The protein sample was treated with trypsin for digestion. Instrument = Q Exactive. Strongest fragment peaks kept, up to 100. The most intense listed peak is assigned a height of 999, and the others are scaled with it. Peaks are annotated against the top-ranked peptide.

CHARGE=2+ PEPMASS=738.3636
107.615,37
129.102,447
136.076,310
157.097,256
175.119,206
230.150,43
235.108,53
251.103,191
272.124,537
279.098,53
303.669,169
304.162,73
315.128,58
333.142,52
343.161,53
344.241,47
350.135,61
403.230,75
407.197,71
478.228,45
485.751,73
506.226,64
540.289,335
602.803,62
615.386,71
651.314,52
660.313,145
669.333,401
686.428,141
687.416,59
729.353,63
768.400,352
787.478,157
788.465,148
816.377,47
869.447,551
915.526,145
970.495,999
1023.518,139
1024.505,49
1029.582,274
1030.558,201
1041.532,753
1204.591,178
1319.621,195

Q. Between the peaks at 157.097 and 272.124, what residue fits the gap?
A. A residue mass of 115.027, that of aspartate (D), matches the observed gap of 115.027.

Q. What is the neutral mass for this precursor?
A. Mass (neutral) 1474.713 Da, computed as (m/z − 1.00728) × 2.

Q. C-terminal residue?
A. That is arginine (R).

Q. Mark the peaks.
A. 129.102 is a2, 136.076 is imm Y, 157.097 is b2, 175.119 is y1, 235.108 is int(YA), 251.103 is int(DY-CO), 272.124 is b3, 279.098 is int(DY), 304.162 is y2, 350.135 is int(DYA), 403.230 is y3, 478.228 is a5, 485.751 is y8^2+, 506.226 is b5, 540.289 is y4, 602.803 is y10^2+, 660.313 is y11^2+, 669.333 is y5, 729.353 is precursor-H2O^2+, 768.400 is y6, 869.447 is y7, 970.495 is y8, 1023.518 is y9-H2O, 1024.505 is y9-NH3, 1041.532 is y9, 1204.591 is y10, 1319.621 is y11

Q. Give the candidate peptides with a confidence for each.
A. GVDYATTVEHVER [0.99]